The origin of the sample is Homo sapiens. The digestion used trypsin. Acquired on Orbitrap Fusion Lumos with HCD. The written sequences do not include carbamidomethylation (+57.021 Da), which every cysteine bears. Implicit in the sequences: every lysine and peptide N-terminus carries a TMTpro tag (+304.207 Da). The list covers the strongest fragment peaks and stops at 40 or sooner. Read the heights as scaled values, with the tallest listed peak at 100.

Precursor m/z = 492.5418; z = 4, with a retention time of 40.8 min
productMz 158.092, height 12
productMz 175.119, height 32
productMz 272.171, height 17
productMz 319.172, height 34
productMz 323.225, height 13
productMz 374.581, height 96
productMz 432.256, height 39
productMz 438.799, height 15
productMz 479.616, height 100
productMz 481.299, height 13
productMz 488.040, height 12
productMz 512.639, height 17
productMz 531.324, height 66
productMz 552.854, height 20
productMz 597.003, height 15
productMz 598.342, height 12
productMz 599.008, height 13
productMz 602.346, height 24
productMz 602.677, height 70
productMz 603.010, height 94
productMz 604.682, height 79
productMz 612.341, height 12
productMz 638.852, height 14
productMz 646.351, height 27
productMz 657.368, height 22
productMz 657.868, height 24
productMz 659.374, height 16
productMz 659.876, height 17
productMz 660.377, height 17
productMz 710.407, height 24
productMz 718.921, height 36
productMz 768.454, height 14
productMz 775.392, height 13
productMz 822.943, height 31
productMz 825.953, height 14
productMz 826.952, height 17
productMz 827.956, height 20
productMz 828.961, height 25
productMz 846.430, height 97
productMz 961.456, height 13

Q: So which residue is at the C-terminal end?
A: Arginine [R].

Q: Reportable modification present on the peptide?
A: Modifications to report: none.

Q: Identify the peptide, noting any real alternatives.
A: RKLDAEDVIGSR
How sure: firm

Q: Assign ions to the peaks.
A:
mz,ion
158.092,y1-NH3
175.119,y1
319.172,y3
374.581,b4+++
432.256,y4
438.799,b2-NH3++
479.616,b7+++
488.040,prec-H2O++++
512.639,b8+++
531.324,y5
552.854,b4-NH3++
646.351,y6
710.407,b7-NH3++
718.921,b7++
768.454,b8++
775.392,y7
846.430,y8
961.456,y9